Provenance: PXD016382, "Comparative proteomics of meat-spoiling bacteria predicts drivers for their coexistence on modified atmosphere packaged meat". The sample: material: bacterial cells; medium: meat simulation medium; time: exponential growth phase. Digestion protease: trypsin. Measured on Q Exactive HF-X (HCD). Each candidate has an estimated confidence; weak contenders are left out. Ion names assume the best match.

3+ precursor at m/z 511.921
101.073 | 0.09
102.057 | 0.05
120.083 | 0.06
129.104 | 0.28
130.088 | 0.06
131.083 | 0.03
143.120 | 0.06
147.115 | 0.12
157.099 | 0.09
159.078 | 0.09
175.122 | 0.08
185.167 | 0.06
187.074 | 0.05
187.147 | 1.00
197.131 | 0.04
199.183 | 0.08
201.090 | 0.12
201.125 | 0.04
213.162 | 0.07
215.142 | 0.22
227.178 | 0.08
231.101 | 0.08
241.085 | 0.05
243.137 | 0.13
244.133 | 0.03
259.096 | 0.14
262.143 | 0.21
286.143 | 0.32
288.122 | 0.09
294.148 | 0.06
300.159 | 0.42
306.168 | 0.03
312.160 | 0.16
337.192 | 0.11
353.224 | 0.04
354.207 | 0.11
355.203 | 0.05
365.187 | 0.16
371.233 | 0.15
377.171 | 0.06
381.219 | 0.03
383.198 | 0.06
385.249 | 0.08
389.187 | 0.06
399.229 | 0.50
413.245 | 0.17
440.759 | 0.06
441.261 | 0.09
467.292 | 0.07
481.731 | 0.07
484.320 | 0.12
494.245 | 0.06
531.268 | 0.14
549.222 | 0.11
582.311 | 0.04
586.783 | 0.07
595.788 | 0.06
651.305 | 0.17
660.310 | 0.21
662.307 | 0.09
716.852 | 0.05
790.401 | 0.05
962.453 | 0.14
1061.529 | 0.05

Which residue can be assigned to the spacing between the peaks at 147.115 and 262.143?
The two peaks differ by 115.028; this matches aspartate (D), residue mass 115.027.

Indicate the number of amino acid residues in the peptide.
Residues: 14.

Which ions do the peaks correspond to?
147.115 is y1 +K | 262.143 is y2 +D | 377.171 is y3 +D | 549.222 is y5 +GD | 662.307 is y6 +L | 790.401 is y7 +K | 962.453 is y9 +GD | 481.731 is y9 2+ | 1061.529 is y10 +V | 531.268 is y10 2+ | 595.788 is y11 2+ +E | 660.310 is y12 2+ +E | 716.852 is y13 2+ +L | 215.142 is b2 +TL | 129.104 is y1-H2O | 130.088 is y1-NH3 | 244.133 is y2-H2O | 586.783 is y11-H2O 2+ | 651.305 is y12-H2O 2+ | 197.131 is b2-H2O | 187.147 is a2 | 286.143 is int(EVG) | 102.057 is imm. E

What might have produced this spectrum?
1. TLEEVGDKLGDDDK - very strong, 99%

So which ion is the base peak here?
The peak at m/z 187.147 belongs to a2, i.e. the first 2 residues (TL), charge 1+, minus CO.